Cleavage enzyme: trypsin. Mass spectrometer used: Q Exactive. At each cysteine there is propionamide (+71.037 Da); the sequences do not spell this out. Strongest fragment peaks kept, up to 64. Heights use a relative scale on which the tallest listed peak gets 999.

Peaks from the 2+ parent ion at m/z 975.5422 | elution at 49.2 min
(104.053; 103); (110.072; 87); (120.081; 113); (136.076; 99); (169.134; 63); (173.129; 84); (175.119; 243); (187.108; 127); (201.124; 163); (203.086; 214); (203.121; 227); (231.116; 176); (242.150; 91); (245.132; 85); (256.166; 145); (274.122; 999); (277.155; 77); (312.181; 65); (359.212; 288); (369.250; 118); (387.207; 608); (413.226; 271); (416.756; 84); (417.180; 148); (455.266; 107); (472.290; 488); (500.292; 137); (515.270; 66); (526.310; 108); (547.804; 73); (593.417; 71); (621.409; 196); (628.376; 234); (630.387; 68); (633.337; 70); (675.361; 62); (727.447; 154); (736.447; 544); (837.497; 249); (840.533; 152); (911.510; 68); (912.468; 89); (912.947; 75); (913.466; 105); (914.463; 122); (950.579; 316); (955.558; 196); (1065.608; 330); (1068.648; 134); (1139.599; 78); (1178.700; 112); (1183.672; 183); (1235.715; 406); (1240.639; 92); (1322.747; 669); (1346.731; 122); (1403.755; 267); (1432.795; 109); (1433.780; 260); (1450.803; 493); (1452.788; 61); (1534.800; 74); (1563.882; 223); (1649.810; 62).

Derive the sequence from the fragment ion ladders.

Precursor (2+) at m/z 975.5422: neutral mass 1949.070 Da.

y ladder as read from the C-terminus, with water plus a proton (19.018) as the base:
y1 175.119: +156.101 = R
y2 312.181: +137.062 = H
y3 413.226: +101.045 = T
y4 526.310: +113.084 = L/I
y6 736.447: +210.137 = a gap that could be L/I + P
y7 837.497: +101.050 = T
y8 950.579: +113.082 = L/I
y9 1065.608: +115.029 = D
y10 1178.700: +113.092 = L/I
y11 1235.715: +57.015 = G
y12 1322.747: +87.032 = S
y13 1450.803: +128.056 = Q
y14 1563.882: +113.079 = L/I
Remaining mass between the last y ion and MH+: 386.20 = residues left unassigned

b ions read from the N-terminal end; the starting point is a proton (1.007):
b2 203.086: +202.079 = a gap that could be A + M, or D + S, or T + T
b3 274.122: +71.036 = A
b4 387.207: +113.085 = L/I
b5 500.292: +113.085 = L/I

Reading, N- to C-terminus: [202.079]ALLQSGLDLT[210.137]LTHR (unresolved stretches are given as masses). Mass does not tell L from I, so L stands for either.

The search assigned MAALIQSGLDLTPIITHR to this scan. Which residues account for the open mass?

MA weighs 202.078, for the gap of 202.079.
PI weighs 210.137, for the gap of 210.137.
Calculated mass 1949.077 Da; observed 1949.070 Da.

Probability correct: 0.90
Fragment assignments: y1 at 175.119, y2 at 312.181, y3 at 413.226, y4 at 526.310, y6 at 736.447, y7 at 837.497, y8 at 950.579, y9 at 1065.608, y10 at 1178.700, y11 at 1235.715, y12 at 1322.747, y13 at 1450.803, y14 at 1563.882, b2 at 203.086, b3 at 274.122, b4 at 387.207, b5 at 500.292, y13-H2O at 1432.795, y13-NH3 at 1433.780, a4 at 359.212, internal-IQ at 242.150, internal-AAL at 256.166, internal-AALI at 369.250, Imm-M at 104.053, Imm-H at 110.072